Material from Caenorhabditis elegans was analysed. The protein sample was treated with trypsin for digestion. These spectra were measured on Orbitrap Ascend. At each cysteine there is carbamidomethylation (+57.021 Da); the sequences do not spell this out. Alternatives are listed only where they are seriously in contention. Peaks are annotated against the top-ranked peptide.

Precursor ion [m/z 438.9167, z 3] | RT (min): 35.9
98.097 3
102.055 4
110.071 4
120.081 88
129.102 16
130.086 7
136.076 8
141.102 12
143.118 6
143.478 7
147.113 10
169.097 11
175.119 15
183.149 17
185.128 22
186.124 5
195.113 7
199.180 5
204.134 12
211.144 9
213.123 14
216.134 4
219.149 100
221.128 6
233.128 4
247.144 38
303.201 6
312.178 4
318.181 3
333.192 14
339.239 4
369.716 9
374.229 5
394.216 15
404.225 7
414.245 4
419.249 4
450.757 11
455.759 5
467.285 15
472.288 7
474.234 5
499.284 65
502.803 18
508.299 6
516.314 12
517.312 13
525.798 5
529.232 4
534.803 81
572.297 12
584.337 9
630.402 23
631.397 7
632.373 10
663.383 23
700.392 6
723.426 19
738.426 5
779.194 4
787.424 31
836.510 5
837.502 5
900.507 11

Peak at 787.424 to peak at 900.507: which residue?
Taking the difference yields 113.083, in agreement with leucine or isoleucine (L/I), residue mass 113.084.

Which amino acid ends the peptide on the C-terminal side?
Arginine, i.e. R.

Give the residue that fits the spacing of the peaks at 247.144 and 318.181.
Delta = 71.037; match: alanine (A) (residue mass 71.037).

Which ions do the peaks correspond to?
219.149,a(2)
120.081,immonium F
534.803,y(9) 2+
499.284,y(8) 2+
247.144,b(2)
787.424,y(6)
723.426,y(6)-CH4SO
502.803,y(9)-CH4SO 2+
183.149,internal PI-CO
175.119,y(1)
467.285,y(8)-CH4SO 2+
394.216,y(6) 2+
333.192,y(8) 3+
141.102,internal AP-CO
572.297,y(4)
169.097,internal AP
900.507,y(7)
450.757,y(7) 2+
584.337,y(10) 2+
211.144,internal PI
508.299,y(4)-CH4SO
700.392,y(5)
525.798,y(9)-H2O 2+
836.510,y(7)-CH4SO
216.134,internal SK
110.071,immonium H
312.178,y(2)
318.181,b(3)

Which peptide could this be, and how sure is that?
{"FVAPISKLM(ox)HR": 0.99}